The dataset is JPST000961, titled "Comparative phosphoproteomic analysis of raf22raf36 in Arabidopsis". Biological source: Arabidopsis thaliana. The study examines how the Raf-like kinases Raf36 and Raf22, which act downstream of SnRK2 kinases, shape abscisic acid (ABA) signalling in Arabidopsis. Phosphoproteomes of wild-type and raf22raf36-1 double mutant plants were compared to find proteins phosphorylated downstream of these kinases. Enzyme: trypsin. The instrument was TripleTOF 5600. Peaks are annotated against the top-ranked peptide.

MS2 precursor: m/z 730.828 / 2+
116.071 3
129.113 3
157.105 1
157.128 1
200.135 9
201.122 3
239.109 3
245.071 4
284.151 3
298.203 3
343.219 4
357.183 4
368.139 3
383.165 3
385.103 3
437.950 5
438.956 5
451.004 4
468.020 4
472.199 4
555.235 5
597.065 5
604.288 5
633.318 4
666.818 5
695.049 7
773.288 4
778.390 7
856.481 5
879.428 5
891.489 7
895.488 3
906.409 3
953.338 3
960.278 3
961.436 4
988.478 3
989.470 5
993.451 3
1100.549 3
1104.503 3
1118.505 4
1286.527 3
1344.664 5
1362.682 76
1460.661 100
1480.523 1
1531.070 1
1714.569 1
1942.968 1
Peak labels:
m/z 555.235: y4
m/z 472.199: b4
m/z 906.409: b8
m/z 1286.527: b11 +GS[+79.9663]R
m/z 157.105: y1-H2O
m/z 778.390: y7-H3PO4
m/z 200.135: a2
m/z 129.113: immonium R
Best hit: NIEDIFSSGS[+79.9663]RR [0.85]
Modifications: phosphorylation on S10